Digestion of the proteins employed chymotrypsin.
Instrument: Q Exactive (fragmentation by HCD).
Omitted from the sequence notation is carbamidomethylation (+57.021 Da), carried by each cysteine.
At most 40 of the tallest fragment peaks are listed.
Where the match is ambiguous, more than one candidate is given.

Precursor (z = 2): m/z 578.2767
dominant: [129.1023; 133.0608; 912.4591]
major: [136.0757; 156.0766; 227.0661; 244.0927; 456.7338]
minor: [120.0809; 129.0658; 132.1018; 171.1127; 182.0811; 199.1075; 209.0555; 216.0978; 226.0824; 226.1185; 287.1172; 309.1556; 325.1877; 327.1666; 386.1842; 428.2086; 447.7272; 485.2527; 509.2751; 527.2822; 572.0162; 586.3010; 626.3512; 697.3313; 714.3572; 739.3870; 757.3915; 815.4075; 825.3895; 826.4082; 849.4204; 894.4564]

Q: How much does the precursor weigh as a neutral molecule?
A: Neutral mass = 2 × (m/z − 1.00728) = 1154.539 Da.

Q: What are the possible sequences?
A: DQPTQTVVMH
Confidence: 99%
Other contenders: none found

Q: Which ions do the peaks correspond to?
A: [(156.0766, "y1"), (287.1172, "y2"), (386.1842, "y3"), (485.2527, "y4"), (586.3010, "y5"), (714.3572, "y6"), (815.4075, "y7"), (912.4591, "y8"), (456.7338, "y8^2"), (244.0927, "b2"), (697.3313, "y6-17"), (894.4564, "y8-18"), (447.7272, "y8-18^2"), (226.0824, "b2-18"), (227.0661, "b2-17"), (216.0978, "a2"), (171.1127, "int(PT-28)"), (199.1075, "int(PT)"), (226.1185, "int(QP)"), (309.1556, "int(QPT-18)"), (327.1666, "int(QPT)"), (527.2822, "int(PTQTV)"), (626.3512, "int(PTQTVV)")]

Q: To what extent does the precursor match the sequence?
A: Against the calculated m/z of 578.2768, the error is -0.1 ppm.

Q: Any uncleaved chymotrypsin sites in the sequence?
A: Count: 0.